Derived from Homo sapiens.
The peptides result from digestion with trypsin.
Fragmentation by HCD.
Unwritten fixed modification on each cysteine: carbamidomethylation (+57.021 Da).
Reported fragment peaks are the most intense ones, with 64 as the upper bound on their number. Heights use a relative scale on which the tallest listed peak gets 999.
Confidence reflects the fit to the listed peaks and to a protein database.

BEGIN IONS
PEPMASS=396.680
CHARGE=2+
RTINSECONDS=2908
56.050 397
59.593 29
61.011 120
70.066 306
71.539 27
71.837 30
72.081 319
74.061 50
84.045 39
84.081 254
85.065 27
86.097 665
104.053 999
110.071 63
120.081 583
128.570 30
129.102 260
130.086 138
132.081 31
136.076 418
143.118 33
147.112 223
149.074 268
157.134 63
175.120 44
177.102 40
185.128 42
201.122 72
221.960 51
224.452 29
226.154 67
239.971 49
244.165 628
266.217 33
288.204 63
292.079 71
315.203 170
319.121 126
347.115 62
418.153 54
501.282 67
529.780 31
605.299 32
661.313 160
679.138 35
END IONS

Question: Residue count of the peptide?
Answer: 6 residues long.

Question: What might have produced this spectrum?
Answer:
1) MCWAPK, probability 99%

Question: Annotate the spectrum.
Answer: P immonium 70.066 | K-NH3 immonium 84.081 | M immonium 104.053 | y1-H2O 129.102 | y1-NH3 130.086 | y1 147.112 | y2-H2O 226.154 | y2 244.165 | b2 292.079 | y3 315.203 | internal CWA 418.153 | y4 501.282 | y5 661.313